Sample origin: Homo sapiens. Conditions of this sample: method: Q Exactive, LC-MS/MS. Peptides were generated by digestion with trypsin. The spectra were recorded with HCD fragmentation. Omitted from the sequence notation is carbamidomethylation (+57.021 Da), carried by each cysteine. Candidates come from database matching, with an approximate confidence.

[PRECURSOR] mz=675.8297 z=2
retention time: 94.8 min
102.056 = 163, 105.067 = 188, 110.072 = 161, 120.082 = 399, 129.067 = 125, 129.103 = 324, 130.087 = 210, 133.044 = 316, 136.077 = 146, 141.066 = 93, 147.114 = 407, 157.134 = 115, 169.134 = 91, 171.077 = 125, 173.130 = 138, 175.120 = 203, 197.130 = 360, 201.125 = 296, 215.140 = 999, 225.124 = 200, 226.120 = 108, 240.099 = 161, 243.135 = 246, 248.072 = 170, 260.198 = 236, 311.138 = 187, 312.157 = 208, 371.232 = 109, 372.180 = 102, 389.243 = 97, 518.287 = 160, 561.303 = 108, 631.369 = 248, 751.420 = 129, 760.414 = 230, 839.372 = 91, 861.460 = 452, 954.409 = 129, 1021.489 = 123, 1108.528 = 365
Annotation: 147.114 -> y1, 260.198 -> y2, 389.243 -> y3, 518.287 -> y4, 631.369 -> y5, 760.414 -> y6, 861.460 -> y7, 1021.489 -> y8, 1108.528 -> y9, 243.135 -> b2, 129.103 -> y1-H2O, 130.087 -> y1-NH3, 371.232 -> y3-H2O, 225.124 -> b2-H2O, 312.157 -> b3-H2O, 102.056 -> a1, 215.140 -> a2, 173.130 -> int(LS-CO), 201.125 -> int(LS), 248.072 -> int(SC), 372.180 -> int(ELQ(+0.98)), 133.044 -> imm(C(cam))
Peptide: ELSCTELQ(+0.98)ELK
How sure: firm, 99%
Alternatives: none
Calculated mass: 1349.6384 Da | Precursor mass error: +4.7 ppm | Matched intensity: 67% | Residues the ladder does not order: E1-L2